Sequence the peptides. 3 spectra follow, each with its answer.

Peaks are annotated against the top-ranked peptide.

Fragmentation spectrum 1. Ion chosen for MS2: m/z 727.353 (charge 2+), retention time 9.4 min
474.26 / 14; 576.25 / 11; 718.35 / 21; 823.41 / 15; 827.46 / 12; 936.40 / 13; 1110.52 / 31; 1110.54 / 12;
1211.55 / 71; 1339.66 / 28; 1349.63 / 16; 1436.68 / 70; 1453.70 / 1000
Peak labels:
precursor	1453.70
y10	1211.55
y9	1110.52
y11	1339.66
precursor-H2O^2	718.35
y6	823.41
y4	474.26
Top candidate: NKTTGEWYEIGR (prob. 90%)
Explained intensity: 90%
Order taken from the database: T4-E6, W7-Y8, E9-R12

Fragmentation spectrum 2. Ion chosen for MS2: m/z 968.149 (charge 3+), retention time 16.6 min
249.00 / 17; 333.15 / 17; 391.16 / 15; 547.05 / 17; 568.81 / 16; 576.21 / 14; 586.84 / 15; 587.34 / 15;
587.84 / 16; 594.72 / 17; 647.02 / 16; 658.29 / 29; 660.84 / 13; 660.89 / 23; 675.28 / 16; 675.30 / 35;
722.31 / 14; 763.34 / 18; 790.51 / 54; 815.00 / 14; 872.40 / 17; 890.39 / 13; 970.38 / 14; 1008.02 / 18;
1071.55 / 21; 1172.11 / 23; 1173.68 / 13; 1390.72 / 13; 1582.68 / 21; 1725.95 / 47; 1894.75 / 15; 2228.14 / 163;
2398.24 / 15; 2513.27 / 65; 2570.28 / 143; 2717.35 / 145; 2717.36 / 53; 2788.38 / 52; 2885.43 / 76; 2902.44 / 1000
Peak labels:
precursor	2902.44
y21	2228.14
y25	2570.28
y24	2513.27
y7	790.51
y26	2717.36
y27	2788.38
y16	1725.95
b7	675.30
b7-NH3	658.29
b9-H2O	872.40
y11^2 iso2	587.84
y11^2 iso1	587.34
y11^2	586.84
y23	2398.24
int(AFGD)	391.16
b9	890.39
Top candidate: NAFGDGLSQSAEGTFTFPADVTTVKTIK (prob. 90%)
Explained intensity: 75%
Order taken from the database: G6-L7, S8-Q9, S10-E12, G13-F17, P18-V21, T22-K28

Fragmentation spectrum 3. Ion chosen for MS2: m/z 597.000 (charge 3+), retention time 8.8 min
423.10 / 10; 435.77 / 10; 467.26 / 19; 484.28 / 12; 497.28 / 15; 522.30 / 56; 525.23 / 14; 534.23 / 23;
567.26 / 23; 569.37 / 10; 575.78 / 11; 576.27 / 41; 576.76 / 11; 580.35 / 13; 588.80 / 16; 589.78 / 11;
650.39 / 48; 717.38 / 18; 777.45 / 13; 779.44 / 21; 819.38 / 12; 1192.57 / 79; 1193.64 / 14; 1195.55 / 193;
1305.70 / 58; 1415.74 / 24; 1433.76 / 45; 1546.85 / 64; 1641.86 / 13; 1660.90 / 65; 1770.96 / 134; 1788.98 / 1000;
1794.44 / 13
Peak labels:
precursor	1788.98
y14	1660.90
y13	1546.85
y11	1305.70
y4	522.30
y5	650.39
y12	1433.76
y12-H2O	1415.74
y6	779.44
b4-NH3	467.26
y12^2	717.38
b5-NH3	580.35
b7-H2O	777.45
b4	484.28
Top candidate: KNIQLPTNTEKAYLR (prob. 99%)
Explained intensity: 69%
Order taken from the database: L5-T9, A12-R15

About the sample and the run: The proteins underwent trypsin digestion. Data were collected with CID fragmentation on timsTOF Pro.